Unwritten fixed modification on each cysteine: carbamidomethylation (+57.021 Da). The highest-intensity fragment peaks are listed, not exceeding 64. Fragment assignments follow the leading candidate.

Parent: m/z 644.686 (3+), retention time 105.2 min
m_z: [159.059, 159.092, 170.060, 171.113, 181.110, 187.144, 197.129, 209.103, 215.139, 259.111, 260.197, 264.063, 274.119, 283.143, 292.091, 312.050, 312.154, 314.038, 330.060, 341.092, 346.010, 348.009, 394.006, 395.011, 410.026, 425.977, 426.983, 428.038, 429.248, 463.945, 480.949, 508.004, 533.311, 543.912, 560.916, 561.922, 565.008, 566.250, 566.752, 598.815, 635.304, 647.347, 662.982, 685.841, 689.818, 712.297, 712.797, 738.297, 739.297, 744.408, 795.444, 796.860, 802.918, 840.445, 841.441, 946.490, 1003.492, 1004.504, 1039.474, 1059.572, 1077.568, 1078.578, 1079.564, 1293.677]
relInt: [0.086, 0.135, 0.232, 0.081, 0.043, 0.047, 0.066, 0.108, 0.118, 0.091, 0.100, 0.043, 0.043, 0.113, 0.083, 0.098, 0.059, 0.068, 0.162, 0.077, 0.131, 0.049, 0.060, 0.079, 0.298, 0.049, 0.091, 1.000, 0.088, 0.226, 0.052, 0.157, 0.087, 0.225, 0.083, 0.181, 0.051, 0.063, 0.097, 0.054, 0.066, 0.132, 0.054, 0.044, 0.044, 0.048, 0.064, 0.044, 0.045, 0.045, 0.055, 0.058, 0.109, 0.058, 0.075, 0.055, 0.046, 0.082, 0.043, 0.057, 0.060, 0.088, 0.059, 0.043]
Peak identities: y8 946.490, y9 +L 1059.572, y10²⁺ +H 598.815, y11 +P 1293.677, y11²⁺ 647.347, y14²⁺ +PVD 802.918, b2 +IT 215.139, b2-H2O 197.129, a2 187.144
Matches:
- ITLPVDPHLEITEIADR - highly likely, 90%
Modified residues: none | Bond coverage: 6 of 16 | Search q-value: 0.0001 | Organism: Escherichia coli | Neutral mass: 1931.036 Da | Residues whose order the peaks leave open: I1-T2, P4-D6, E10-R17

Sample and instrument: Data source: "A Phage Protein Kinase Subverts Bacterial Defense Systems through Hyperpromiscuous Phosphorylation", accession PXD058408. The sample was obtained from Escherichia coli. Experimental condition: material: cells. Digest: trypsin. Precursors were fragmented using HCD.